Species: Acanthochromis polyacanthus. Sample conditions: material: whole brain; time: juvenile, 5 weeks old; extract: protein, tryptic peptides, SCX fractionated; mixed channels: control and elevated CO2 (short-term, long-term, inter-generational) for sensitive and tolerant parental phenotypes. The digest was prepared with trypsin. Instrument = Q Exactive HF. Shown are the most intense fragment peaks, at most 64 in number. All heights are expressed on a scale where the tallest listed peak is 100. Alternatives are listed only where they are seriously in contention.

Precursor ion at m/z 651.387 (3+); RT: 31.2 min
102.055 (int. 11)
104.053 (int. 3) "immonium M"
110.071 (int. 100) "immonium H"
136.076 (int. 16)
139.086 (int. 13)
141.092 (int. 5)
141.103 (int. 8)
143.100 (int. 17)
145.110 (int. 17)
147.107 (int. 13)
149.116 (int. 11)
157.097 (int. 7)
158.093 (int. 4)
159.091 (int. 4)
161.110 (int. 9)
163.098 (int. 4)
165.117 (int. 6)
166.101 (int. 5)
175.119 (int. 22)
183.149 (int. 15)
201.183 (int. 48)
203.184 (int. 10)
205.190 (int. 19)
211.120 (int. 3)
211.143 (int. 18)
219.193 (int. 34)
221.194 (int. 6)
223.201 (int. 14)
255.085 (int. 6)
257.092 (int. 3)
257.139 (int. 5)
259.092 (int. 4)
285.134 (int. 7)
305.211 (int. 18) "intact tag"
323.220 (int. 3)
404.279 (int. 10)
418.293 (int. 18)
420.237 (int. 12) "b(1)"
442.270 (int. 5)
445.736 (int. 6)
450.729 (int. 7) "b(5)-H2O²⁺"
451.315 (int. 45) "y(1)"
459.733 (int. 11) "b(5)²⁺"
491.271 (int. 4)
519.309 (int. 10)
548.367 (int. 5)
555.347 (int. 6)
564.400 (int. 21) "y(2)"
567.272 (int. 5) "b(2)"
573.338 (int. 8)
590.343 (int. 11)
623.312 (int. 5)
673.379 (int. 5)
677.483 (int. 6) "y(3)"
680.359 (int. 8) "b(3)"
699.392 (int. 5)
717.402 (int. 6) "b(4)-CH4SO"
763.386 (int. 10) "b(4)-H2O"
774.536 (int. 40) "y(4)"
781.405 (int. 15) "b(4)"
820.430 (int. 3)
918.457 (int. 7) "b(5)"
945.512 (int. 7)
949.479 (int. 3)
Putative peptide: [iTRAQ8plex]-DM[Oxidation]LTHFLPLIK[iTRAQ8plex]
Conf.: 0.99
PTMs: an iTRAQ 8-plex tag on the N-terminus, oxidation on M2 and an iTRAQ 8-plex tag on K11 | Elemental formula: C77[13C]14H150N20[15N]2O22S | Monoisotopic mass: 1951.1426 Da | Matched intensity: 40% | Cleavages seen: 9 of 10 | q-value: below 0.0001 | Protein match: Carbonyl reductase [NADPH] 1-like (A0A3Q1FCM1) | Species: Acanthochromis polyacanthus | Observed mass: 1951.139 Da